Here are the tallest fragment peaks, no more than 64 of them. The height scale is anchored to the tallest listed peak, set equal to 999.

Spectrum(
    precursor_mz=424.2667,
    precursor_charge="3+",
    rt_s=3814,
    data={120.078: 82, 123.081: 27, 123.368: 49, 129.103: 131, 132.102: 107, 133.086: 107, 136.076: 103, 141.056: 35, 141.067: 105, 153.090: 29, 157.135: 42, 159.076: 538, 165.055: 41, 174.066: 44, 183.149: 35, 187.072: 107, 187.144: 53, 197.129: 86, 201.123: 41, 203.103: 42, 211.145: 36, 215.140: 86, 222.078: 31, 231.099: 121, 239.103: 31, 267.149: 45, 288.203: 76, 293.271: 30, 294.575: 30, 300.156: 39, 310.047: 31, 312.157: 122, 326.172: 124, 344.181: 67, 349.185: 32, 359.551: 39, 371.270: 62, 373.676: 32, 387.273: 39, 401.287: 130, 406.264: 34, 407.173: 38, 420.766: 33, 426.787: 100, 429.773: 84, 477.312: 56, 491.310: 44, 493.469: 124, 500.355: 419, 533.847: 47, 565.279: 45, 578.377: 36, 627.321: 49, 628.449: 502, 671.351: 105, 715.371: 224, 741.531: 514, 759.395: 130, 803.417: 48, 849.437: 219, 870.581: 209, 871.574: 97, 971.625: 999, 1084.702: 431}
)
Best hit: DALTELKVLRL, very strong, 99%
Mods: none
Formula: C57H103N15O17
Bonds covered: 10 of 10
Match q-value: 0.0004
From protein: Toll-like receptor 7 (TLR7, Q9NYK1)
Location: 287-297
Precursor neutral mass: 1269.778 Da
Order taken from the database: none
Ions assigned: y(8) 971.625, a(2) 159.076, y(6) 741.531, y(5) 628.449, y(9) 1084.702, y(4) 500.355, y(7) 870.581, y(3) 401.287, internal LTE-H2O 326.172, internal TE 231.099, y(1) 132.102, b(2) 187.072, y(7)-H2O++ 426.787, internal LT-H2O 197.129, internal LT 215.140, y(2) 288.203, internal LTE 344.181, y(6)++ 371.270, y(8)-H2O++ 477.312, internal LT-CO 187.144, internal TE-CO 203.103, b(3) 300.156, y(10)++ 578.377

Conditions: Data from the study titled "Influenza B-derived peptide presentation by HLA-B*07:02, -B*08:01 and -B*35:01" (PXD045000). This sample is of Homo sapiens origin. Recorded for this sample: strain: C1R.B*35:01; material: B-lymphoblastoid cells; genotype: transfected with HLA-B*35:01; treatment: uninfected; extract: HLA class I peptides immunopurified with W6/32 antibody; fraction: pool 9. Digestion enzyme: none used. Acquisition instrument: Q Exactive.